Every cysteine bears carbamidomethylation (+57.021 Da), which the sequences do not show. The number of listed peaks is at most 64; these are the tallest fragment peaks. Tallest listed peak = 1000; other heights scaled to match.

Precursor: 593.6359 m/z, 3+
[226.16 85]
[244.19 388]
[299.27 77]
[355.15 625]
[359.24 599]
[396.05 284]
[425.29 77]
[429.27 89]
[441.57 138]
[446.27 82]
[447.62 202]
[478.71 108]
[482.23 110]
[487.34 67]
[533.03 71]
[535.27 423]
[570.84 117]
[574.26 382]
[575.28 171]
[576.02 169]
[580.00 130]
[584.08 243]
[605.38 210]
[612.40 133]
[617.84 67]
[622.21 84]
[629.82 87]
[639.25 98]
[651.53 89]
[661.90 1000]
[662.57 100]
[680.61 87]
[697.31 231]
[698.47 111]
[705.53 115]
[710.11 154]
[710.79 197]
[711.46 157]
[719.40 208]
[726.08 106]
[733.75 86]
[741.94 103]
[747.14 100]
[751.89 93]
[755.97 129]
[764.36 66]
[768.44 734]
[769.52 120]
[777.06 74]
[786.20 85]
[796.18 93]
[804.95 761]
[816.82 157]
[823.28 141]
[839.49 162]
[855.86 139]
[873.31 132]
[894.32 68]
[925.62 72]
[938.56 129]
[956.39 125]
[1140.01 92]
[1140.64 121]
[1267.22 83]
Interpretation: AVAAAEAITSALAS(ph)LDPK - secure, 99%
Elemental formula: C74H128N19O29P
Error: -0.2 ppm
Explained intensity: 58%
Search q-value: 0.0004
Neutral mass: 1777.886 Da
Residues the ladder does not order: A1-V2, A5-A7, T9-S10, S14-L15
Assigned peaks:
[226.16 85] [y2-H2O]
[244.19 388] [y2]
[299.27 77] [?]
[355.15 625] [?]
[359.24 599] [y3]
[396.05 284] [?]
[425.29 77] [?]
[429.27 89] [?]
[441.57 138] [?]
[446.27 82] [?]
[447.62 202] [y8++]
[478.71 108] [b11++]
[482.23 110] [?]
[487.34 67] [?]
[533.03 71] [?]
[535.27 423] [b12++]
[570.84 117] [b13++]
[574.26 382] [?]
[575.28 171] [?]
[576.02 169] [?]
[580.00 130] [?]
[584.08 243] [b7]
[605.38 210] [b14-H3PO4++]
[612.40 133] [y6-H3PO4]
[617.84 67] [?]
[622.21 84] [y5-NH3]
[629.82 87] [?]
[639.25 98] [y5]
[651.53 89] [?]
[661.90 1000] [b15-H3PO4++]
[662.57 100] [?]
[680.61 87] [?]
[697.31 231] [b8]
[698.47 111] [?]
[705.53 115] [?]
[710.11 154] [y6]
[710.79 197] [b15++]
[711.46 157] [?]
[719.40 208] [b16-H3PO4++]
[726.08 106] [?]
[733.75 86] [y14++]
[741.94 103] [?]
[747.14 100] [?]
[751.89 93] [?]
[755.97 129] [y16-H3PO4++]
[764.36 66] [?]
[768.44 734] [b16++]
[769.52 120] [?]
[777.06 74] [?]
[786.20 85] [?]
[796.18 93] [?]
[804.95 761] [y16++]
[816.82 157] [b17++]
[823.28 141] [y7]
[839.49 162] [?]
[855.86 139] [?]
[873.31 132] [?]
[894.32 68] [y8]
[925.62 72] [?]
[938.56 129] [?]
[956.39 125] [b11]
[1140.01 92] [?]
[1140.64 121] [b13]
[1267.22 83] [?]

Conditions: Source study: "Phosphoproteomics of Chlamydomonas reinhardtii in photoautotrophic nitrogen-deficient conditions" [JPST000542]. The digestion used trypsin. Recorded on LTQ Orbitrap. Low-resolution MS/MS; allow 0.5 m/z on fragment masses.